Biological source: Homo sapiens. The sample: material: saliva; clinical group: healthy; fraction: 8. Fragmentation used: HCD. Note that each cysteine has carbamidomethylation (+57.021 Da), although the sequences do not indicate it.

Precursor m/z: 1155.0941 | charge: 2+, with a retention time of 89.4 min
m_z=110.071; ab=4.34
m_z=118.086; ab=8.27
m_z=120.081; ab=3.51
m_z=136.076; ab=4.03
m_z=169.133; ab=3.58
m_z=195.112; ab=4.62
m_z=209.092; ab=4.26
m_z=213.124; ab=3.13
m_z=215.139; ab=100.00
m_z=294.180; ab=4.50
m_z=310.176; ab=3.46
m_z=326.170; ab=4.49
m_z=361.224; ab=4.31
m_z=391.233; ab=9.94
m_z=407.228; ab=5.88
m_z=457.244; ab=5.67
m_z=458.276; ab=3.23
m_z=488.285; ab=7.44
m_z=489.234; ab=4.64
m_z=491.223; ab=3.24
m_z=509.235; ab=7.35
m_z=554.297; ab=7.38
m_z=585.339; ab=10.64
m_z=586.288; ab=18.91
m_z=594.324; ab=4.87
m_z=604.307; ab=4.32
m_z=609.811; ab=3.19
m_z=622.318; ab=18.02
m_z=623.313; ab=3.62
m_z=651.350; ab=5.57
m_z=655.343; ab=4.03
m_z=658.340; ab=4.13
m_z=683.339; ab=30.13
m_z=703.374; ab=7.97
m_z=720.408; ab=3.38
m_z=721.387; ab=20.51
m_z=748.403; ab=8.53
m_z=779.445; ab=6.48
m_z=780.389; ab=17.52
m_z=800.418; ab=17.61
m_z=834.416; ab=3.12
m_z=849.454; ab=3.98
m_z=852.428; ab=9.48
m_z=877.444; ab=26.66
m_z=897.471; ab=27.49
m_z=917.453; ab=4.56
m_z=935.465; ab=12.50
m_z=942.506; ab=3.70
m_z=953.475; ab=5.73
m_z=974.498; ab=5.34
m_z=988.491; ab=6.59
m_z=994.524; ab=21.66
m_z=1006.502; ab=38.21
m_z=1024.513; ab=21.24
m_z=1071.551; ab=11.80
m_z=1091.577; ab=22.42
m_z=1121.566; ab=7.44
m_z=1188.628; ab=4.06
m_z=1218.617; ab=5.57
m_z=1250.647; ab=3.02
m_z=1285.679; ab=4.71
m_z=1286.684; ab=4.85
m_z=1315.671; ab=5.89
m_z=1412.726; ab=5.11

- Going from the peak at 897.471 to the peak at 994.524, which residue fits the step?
  The gap equals 97.053 and corresponds to proline (P), which has a residue mass of 97.053.

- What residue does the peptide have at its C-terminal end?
  Valine (V)

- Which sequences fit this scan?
  EELHLVMTAPPPPPPPVYEPV (prob. 99%)

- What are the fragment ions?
  110.071 = H immonium, 118.086 = y1, 136.076 = Y immonium, 195.112 = internal PP, 215.139 = y2, 294.180 = internal PPV, 326.170 = y3-H2O, 391.233 = internal PPPV, 457.244 = internal PPVY, 488.285 = internal PPPPV, 489.234 = y4-H2O, 491.223 = b4-H2O, 509.235 = b4, 554.297 = internal PPPVY, 585.339 = internal PPPPPV, 586.288 = internal PPVYE, 594.324 = a5, 604.307 = b5-H2O, 609.811 = b11++, 622.318 = b5, 651.350 = internal PPPPVY, 658.340 = b12++, 683.339 = internal PPPVYE, 721.387 = b6, 800.418 = y7, 834.416 = b7-H2O, 852.428 = b7, 897.471 = y8, 935.465 = b8-H2O, 953.475 = b8, 974.498 = b18-H2O++, 994.524 = y9, 1006.502 = b9-H2O, 1024.513 = b9, 1091.577 = y10, 1121.566 = b10, 1188.628 = y11, 1218.617 = b11, 1285.679 = y12, 1286.684 = y12 iso1, 1315.671 = b12, 1412.726 = b13

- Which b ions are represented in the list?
  b4, b5, b6, b7, b8, b9, b10, b11, b12 and b13.

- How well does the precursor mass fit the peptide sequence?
  The error is -3.3 ppm, given a calculated m/z of 1155.0979.

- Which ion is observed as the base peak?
  That's y2 at m/z 215.139, in other words the last 2 residues (PV), charge 1+.

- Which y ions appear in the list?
  y1, y2, y7, y8, y9, y10, y11 and y12.